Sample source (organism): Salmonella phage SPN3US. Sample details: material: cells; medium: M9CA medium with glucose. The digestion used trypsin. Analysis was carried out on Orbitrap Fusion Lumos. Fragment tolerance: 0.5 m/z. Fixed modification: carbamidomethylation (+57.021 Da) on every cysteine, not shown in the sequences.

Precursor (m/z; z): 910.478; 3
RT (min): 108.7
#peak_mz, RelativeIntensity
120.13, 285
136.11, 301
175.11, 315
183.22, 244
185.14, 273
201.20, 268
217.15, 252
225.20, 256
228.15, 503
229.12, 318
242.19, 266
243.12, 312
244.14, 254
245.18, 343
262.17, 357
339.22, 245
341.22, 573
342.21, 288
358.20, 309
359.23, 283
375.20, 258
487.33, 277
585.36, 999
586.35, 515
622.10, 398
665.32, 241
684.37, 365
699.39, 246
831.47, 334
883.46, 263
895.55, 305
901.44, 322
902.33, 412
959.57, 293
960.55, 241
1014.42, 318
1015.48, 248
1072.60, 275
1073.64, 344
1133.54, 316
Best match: YIHDGDSIILDAGSTVLQM[Oxidation]VPLLSR, 0.99
Calculated monoisotopic mass: 2728.4106 Da; Intensity explained: 41%; Bond coverage: 11 of 24; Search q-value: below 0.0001
Peak labels:
mz,ion
136.11,Y immonium
175.11,y1
262.17,y2
358.20,y3-17
375.20,y3
585.36,y5
622.10,b11^2+
684.37,y6
831.47,y7
883.46,b8-18
901.44,b8
959.57,y8
1014.42,b9
1015.48,b9 isotope
1072.60,y9